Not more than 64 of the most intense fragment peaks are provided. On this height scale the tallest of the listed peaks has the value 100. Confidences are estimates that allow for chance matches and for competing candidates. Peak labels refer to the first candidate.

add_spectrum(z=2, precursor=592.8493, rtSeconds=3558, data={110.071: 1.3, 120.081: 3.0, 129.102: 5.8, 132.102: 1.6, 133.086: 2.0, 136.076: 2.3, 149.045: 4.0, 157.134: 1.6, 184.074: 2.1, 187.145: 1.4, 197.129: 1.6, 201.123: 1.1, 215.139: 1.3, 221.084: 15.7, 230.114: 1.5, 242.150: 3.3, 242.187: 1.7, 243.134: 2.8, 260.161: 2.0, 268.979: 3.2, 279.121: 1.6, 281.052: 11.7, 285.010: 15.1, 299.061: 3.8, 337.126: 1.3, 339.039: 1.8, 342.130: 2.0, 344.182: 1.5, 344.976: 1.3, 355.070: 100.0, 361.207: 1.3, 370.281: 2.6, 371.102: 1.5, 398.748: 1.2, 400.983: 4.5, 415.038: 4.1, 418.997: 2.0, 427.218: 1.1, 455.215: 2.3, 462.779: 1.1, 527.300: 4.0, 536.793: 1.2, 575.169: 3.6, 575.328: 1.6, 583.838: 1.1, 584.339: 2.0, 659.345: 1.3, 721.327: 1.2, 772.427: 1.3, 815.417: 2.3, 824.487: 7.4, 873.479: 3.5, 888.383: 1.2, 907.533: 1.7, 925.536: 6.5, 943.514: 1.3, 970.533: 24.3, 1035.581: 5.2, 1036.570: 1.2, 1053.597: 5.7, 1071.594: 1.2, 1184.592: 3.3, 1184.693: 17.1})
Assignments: 1184.693 -> p, 824.487 -> b_7, 925.536 -> b_8, 1053.597 -> b_9, 1035.581 -> b_9-H2O, 527.300 -> b_9^2, 242.150 -> y_2-H2O, 243.134 -> y_2-NH3, 370.281 -> b_3, 815.417 -> y_7, 584.339 -> p-NH3^2, 260.161 -> y_2, 242.187 -> b_2, 907.533 -> b_8-H2O, 132.102 -> y_1, 344.182 -> y_3-NH3, 361.207 -> y_3, 943.514 -> y_8, 1036.570 -> b_9-NH3, 583.838 -> p-H2O^2
Match: KLKPEDITQI
Confidence in the match: 0.99
Alternatives: -
Mods: none | Theoretical neutral mass: 1183.6812 Da | Precursor mass error: +2.4 ppm | Explained intensity: 23% | Cleavages seen: 5 of 9 | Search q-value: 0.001 | Precursor neutral mass: 1183.684 Da | Order not shown by the fragments: K1-L2, P4-I7

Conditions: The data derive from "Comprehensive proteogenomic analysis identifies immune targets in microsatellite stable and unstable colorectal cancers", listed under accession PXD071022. This sample is of Homo sapiens origin. Conditions of this sample: material: primary tumor tissue (colon); clinical group: colorectal adenocarcinoma; extract: HLA class I peptides (W6/32 immunoprecipitation). Digestion protocol: none (no protease). The spectra were recorded on Orbitrap Ascend.